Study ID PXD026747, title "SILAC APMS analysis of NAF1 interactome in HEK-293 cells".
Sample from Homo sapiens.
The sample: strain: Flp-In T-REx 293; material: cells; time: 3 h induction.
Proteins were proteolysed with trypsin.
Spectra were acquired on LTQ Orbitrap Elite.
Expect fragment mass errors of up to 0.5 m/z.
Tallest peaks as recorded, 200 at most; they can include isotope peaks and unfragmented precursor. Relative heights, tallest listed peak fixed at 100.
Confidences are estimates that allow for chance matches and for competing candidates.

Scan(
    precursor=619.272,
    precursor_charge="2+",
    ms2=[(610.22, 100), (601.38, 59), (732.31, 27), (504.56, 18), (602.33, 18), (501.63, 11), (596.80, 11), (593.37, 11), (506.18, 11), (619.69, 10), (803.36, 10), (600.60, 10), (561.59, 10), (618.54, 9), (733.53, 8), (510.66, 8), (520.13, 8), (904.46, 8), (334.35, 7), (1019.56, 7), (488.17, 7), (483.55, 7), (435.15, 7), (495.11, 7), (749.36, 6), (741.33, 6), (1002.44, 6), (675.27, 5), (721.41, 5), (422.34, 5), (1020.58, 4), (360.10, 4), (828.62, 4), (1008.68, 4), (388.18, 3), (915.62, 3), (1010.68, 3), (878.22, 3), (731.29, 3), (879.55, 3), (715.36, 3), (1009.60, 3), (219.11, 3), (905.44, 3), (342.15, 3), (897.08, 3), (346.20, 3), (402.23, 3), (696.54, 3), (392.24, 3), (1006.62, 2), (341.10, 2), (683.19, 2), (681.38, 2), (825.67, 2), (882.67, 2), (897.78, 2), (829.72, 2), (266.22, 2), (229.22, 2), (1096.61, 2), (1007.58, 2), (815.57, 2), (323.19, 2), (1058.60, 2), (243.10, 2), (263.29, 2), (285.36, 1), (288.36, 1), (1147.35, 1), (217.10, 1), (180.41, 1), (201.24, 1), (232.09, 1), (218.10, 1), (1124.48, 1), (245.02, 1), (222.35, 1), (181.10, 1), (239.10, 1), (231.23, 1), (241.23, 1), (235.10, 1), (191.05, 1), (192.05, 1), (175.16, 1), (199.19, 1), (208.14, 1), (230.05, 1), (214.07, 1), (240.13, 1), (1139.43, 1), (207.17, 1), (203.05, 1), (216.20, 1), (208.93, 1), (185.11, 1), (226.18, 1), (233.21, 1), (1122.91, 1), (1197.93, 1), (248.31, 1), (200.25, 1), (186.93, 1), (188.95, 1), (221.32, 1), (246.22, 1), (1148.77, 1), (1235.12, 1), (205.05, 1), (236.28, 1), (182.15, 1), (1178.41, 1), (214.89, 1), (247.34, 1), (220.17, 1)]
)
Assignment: AFDTAGNGYC(+57.02)R(+6.02), probability 99%
PTMs: carbamidomethylation on C10 and a heavy SILAC label on R11
Molecular formula: C45[13C]6H74N16O18S
Cleavages seen: 8 of 10
Taxon: Homo sapiens
Stretches of unproven order: A1-F2, C10-R11
Peak labels:
219.11 b2
334.35 b3
341.10 y2
402.23 y7++
435.15 b4
488.17 b5-H2O
504.56 y3
506.18 b5
561.59 y4
610.22 precursor-H2O++
675.27 y5
715.36 y6-NH3
732.31 y6
803.36 y7
879.55 b9-H2O
904.46 y8
905.44 y8 isotope
1002.44 y9-NH3
1019.56 y9
1020.58 y9 isotope